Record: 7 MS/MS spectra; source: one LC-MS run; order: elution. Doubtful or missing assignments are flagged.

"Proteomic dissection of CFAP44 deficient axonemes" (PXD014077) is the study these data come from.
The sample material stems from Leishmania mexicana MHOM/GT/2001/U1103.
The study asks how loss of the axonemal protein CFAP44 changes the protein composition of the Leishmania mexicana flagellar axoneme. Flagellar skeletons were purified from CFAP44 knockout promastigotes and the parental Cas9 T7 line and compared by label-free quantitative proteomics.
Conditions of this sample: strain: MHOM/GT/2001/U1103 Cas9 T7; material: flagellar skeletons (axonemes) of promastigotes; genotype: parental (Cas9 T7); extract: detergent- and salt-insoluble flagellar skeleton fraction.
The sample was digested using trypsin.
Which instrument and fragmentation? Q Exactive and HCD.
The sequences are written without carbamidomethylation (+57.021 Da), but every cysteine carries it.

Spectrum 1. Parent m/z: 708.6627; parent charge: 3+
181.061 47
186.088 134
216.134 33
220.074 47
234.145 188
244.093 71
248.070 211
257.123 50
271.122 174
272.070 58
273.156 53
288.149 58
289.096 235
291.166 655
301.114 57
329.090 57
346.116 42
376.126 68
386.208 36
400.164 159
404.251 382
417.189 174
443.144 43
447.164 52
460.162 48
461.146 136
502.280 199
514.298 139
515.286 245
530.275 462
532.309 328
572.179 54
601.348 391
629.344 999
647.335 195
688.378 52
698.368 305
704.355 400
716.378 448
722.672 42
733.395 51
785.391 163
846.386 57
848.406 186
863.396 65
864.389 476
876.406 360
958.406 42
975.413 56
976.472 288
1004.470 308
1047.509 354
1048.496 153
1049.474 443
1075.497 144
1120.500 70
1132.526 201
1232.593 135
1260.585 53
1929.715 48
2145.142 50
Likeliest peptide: MREIVSCQAGQCGN[Deamidated]QIGSK, almost certain
Backbone bonds with an ion: 16 of 18; Order not fixed by the main ion series: M1-R2, S18-K19
What each peak is:
- internal-GQ, 186.088
- y2-H2O, 216.134
- internal-SC-CO, 220.074
- y2, 234.145
- internal-N[Deamidated]Q, 244.093
- internal-SC, 248.070
- internal-QAG, 257.123
- b2-NH3, 271.122
- y3-H2O, 273.156
- b2, 288.149
- internal-CQ, 289.096
- y3, 291.166
- internal-GN[Deamidated]Q, 301.114
- internal-GQC, 346.116
- internal-SCQ, 376.126
- b3-NH3, 400.164
- y4, 404.251
- b3, 417.189
- internal-SCQA, 447.164
- internal-QCGN[Deamidated], 461.146
- a4, 502.280
- y5-H2O, 514.298
- y5-NH3, 515.286
- b4, 530.275
- y5, 532.309
- a5, 601.348
- b5, 629.344
- y6, 647.335
- a6, 688.378
- b6-H2O, 698.368
- y7, 704.355
- b6, 716.378
- y8-H2O, 846.386
- a7, 848.406
- y8, 864.389
- b7, 876.406
- y9-NH3, 975.413
- a8, 976.472
- b8, 1004.470
- a9, 1047.509
- y10, 1049.474
- b9, 1075.497
- y11, 1120.500
- b10, 1132.526
- a11, 1232.593
- b11, 1260.585

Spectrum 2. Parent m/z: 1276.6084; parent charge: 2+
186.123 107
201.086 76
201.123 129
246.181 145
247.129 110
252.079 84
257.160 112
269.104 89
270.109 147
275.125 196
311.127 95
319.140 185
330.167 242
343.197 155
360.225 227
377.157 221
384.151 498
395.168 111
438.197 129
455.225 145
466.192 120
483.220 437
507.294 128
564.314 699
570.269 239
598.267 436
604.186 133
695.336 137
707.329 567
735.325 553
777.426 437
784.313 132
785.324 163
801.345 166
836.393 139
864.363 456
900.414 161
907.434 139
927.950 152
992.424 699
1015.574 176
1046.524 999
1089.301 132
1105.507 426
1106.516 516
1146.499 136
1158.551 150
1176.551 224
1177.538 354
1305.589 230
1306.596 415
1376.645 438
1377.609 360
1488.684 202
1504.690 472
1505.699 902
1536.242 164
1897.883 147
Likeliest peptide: SIEMHHEQLAEAQPGDNVGFNVK selected as M+2, almost certain
Backbone bonds with an ion: 16 of 22; Order not fixed by the main ion series: S1-I2, M4-H5, P14-D16, N17-V18, V22-K23
What each peak is:
- internal-AE, 201.086
- b2, 201.123
- y2, 246.181
- internal-HH-CO, 247.129
- internal-PGD, 270.109
- internal-HH, 275.125
- internal-GFN, 319.140
- b3, 330.167
- y3-NH3, 343.197
- y3, 360.225
- internal-HEQ-H2O, 377.157
- internal-PGDN, 384.151
- internal-HEQ, 395.168
- internal-PGDNV, 483.220
- y4, 507.294
- y5, 564.314
- a5, 570.269
- b5, 598.267
- a6, 707.329
- b6, 735.325
- y7, 777.426
- b7, 864.363
- b8, 992.424
- y10, 1046.524
- b9, 1105.507
- b9 isotope, 1106.516
- b10-H2O, 1158.551
- b10, 1176.551
- b11, 1305.589
- b11 isotope, 1306.596
- b12, 1376.645
- b13, 1504.690
- b13 isotope, 1505.699

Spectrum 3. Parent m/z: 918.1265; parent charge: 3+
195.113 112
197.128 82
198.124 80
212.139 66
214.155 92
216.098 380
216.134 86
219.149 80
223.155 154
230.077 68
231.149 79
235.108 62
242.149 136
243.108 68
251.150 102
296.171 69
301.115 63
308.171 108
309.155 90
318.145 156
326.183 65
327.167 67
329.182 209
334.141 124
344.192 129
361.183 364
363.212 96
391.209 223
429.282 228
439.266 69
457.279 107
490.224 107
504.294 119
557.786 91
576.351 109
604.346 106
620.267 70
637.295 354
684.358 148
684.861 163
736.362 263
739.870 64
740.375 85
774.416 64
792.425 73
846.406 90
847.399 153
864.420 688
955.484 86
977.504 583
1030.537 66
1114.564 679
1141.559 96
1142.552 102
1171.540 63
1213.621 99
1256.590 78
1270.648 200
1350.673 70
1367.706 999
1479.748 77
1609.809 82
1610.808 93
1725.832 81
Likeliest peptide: KSQIFSTYADNQPGVHIQVFEGER selected as M+2, highly likely; else KSQIFSTYADN[Deamidated]QPGVHIQVFEGER selected as M+1, less likely
Backbone bonds with an ion: 17 of 23; Taxon: Leishmania mexicana; Order not fixed by the main ion series: K1-S2, S6-T7, A9-D10, N11-Q12, G22-R24
What each peak is, assuming the first:
- b2-H2O, 198.124
- internal-QI-CO, 214.155
- internal-SQ, 216.098
- b2, 216.134
- internal-HI-CO, 223.155
- internal-DN, 230.077
- internal-FS, 235.108
- internal-QI, 242.149
- internal-NQ, 243.108
- internal-HI, 251.150
- internal-ADN, 301.115
- b3-H2O, 326.183
- b3-NH3, 327.167
- internal-SQI, 329.182
- internal-FEG, 334.141
- b3, 344.192
- y3, 361.183
- internal-PGVH, 391.209
- a4, 429.282
- b4-H2O, 439.266
- b4, 457.279
- y4, 490.224
- internal-PGVHI, 504.294
- y9^2, 557.786
- a5, 576.351
- b5, 604.346
- y5-NH3, 620.267
- y5, 637.295
- y12^2, 684.358
- y12^2 isotope, 684.861
- y6, 736.362
- y13-NH3^2, 739.870
- y13-NH3^2 isotope, 740.375
- b7-H2O, 774.416
- b7, 792.425
- y7-H2O, 846.406
- y7-NH3, 847.399
- y7, 864.420
- b8, 955.484
- y8, 977.504
- y9, 1114.564
- b10, 1141.559
- y10, 1213.621
- y11, 1270.648
- y12-NH3, 1350.673
- y12, 1367.706
- y14, 1609.809
- y14 isotope, 1610.808

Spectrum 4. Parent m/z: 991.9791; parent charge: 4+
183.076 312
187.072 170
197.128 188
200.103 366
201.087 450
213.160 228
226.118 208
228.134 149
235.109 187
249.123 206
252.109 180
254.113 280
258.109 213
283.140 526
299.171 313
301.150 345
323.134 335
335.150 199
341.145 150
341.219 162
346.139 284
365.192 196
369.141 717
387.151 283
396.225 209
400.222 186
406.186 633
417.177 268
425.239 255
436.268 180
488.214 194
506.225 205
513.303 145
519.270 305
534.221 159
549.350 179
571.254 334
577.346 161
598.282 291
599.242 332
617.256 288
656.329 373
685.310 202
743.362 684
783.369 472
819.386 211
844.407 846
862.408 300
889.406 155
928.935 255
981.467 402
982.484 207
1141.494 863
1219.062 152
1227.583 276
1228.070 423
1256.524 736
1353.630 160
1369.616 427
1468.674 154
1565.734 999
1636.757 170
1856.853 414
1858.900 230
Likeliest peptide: EAADFTAQVIVLNHPGQISN[Deamidated]GYAPVLDCHTSHIACR selected as M+2, more likely than not
What each peak is:
- b2-H2O, 183.076
- internal-AD, 187.072
- internal-PV, 197.128
- internal-AQ, 200.103
- b2, 201.087
- internal-VI, 213.160
- internal-QV, 228.134
- internal-YA, 235.109
- internal-FT, 249.123
- internal-NH, 252.109
- b3-H2O, 254.113
- internal-AAD, 258.109
- internal-PGQ, 283.140
- internal-AQV, 299.171
- internal-TAQ, 301.150
- y2, 335.150
- internal-QVI, 341.219
- internal-LNH, 365.192
- b4-H2O, 369.141
- b4, 387.151
- internal-PGQI, 396.225
- internal-TAQV, 400.222
- y3, 406.186
- internal-PVLD, 425.239
- internal-VLDC, 488.214
- a5, 506.225
- y4, 519.270
- b5, 534.221
- y9^2, 571.254
- internal-PGQISN[Deamidated], 598.282
- b6-H2O, 617.256
- y5, 656.329
- y11^2, 685.310
- y6, 743.362
- y13^2, 783.369
- y7, 844.407
- y16^2, 928.935
- y8, 981.467
- y9, 1141.494
- y22-NH3^2, 1219.062
- y10, 1256.524
- y11, 1369.616
- y12, 1468.674
- y13, 1565.734
- y14, 1636.757
- y16, 1856.853

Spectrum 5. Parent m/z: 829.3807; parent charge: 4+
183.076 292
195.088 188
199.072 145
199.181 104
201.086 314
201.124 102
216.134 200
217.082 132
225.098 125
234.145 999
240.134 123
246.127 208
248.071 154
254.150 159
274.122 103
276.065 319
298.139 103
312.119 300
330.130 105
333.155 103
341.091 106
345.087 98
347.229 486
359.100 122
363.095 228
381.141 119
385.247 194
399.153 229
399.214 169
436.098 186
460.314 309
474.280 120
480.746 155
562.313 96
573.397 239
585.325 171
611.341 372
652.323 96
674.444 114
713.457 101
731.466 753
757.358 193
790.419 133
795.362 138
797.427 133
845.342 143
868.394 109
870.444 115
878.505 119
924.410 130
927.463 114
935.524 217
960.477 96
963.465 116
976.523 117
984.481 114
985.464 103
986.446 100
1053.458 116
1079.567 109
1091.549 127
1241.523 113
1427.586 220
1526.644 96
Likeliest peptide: EAESCDCLQGFQLSHSLGGGTGSGM[Oxidation]GTLLISK selected as M+1, less likely; else EAESCDCLQ[Deamidated]GFQLSHSLGGGTGSGM[Oxidation]GTLLISK, less likely; else EAESCDCLQGFQ[Deamidated]LSHSLGGGTGSGM[Oxidation]GTLLISK, less likely
What each peak is, assuming the first:
- b2-H2O, 183.076
- internal-ES-H2O, 199.072
- b2, 201.086
- internal-LS, 201.124
- y2-H2O, 216.134
- internal-ES, 217.082
- internal-SH, 225.098
- y2, 234.145
- internal-CL-CO, 246.127
- internal-SC, 248.071
- internal-CL, 274.122
- internal-CD, 276.065
- b3-H2O, 312.119
- b3, 330.130
- internal-QGF, 333.155
- internal-SCD-H2O, 345.087
- y3, 347.229
- internal-SCD, 363.095
- internal-GTLL, 385.247
- b4-H2O, 399.153
- internal-CDC, 436.098
- y4, 460.314
- y5, 573.397
- y6, 674.444
- y7-H2O, 713.457
- y7, 731.466
- y8, 878.505
- y9, 935.524
- y11, 1079.567

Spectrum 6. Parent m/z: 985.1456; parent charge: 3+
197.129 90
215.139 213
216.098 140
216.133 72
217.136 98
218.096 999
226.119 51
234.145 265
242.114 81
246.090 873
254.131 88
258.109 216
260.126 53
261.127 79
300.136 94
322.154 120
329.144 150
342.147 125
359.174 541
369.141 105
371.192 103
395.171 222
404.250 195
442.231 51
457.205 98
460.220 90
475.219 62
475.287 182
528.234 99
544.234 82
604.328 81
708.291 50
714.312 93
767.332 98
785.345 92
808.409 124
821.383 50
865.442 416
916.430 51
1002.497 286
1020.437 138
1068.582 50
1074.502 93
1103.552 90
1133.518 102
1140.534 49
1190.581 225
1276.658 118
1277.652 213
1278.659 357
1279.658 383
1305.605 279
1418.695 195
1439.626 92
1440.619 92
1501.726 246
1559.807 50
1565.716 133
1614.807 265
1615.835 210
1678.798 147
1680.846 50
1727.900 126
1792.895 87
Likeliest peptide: NMITGTSQADAAILM[Oxidation]IDSTHGGFEAGISK selected as M+1, almost certain
Backbone bonds with an ion: 16 of 28; Order not fixed by the main ion series: N1-M2, G5-I13, G22-F23, G26-I27, S28-K29
What each peak is:
- internal-IT-H2O, 197.129
- internal-IT, 215.139
- internal-SQ, 216.098
- y2-H2O, 216.133
- a2, 218.096
- y2, 234.145
- internal-TGT-H2O, 242.114
- b2, 246.090
- internal-ADA, 258.109
- internal-TGT, 260.126
- internal-LM[Oxidation], 261.127
- internal-ADAA, 329.144
- b3-NH3, 342.147
- b3, 359.174
- internal-DAAI, 371.192
- y4, 404.250
- b4, 460.220
- y5, 475.287
- y6, 604.328
- y8, 808.409
- y9, 865.442
- y10, 1002.497
- y11, 1103.552
- y12, 1190.581
- y13, 1305.605
- y14, 1418.695
- y15-CH4SO, 1501.726
- y15, 1565.716
- y16-CH4SO, 1614.807
- y16, 1678.798
- y17-CH4SO, 1727.900

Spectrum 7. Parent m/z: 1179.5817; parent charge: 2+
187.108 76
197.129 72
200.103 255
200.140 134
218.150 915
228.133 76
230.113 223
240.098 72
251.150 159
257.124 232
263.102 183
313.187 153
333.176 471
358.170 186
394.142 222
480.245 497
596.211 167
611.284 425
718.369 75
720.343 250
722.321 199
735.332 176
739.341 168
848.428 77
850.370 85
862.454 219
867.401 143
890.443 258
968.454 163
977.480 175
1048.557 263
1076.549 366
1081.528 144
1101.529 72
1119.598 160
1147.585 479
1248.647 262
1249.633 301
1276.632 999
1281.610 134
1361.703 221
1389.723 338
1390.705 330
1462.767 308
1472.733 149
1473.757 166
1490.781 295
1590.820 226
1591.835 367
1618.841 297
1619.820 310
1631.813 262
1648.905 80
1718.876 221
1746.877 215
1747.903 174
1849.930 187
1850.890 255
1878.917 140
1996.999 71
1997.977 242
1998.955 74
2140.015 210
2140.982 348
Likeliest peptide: GSQQYRGLSVAELTQQMFDAK selected as M+1, almost certain
Backbone bonds with an ion: 13 of 20; Order not fixed by the main ion series: G1-R6, G7-L8, A20-K21
What each peak is:
- internal-SV, 187.108
- y2-H2O, 200.140
- y2, 218.150
- internal-TQ, 230.113
- internal-QQ, 257.124
- internal-FD, 263.102
- y3, 333.176
- internal-TQQ, 358.170
- internal-MFD, 394.142
- y4, 480.245
- y5, 611.284
- b6, 720.343
- y6-NH3, 722.321
- y6, 739.341
- y7-NH3, 850.370
- a8, 862.454
- y7, 867.401
- b8, 890.443
- y8, 968.454
- b9, 977.480
- a10, 1048.557
- b10, 1076.549
- y9, 1081.528
- a11, 1119.598
- b11, 1147.585
- b12, 1276.632
- y11, 1281.610
- b13, 1389.723
- b14-H2O, 1472.733
- y15-H2O, 1619.820
- a16, 1718.876
- b16, 1746.877
- b19, 2140.015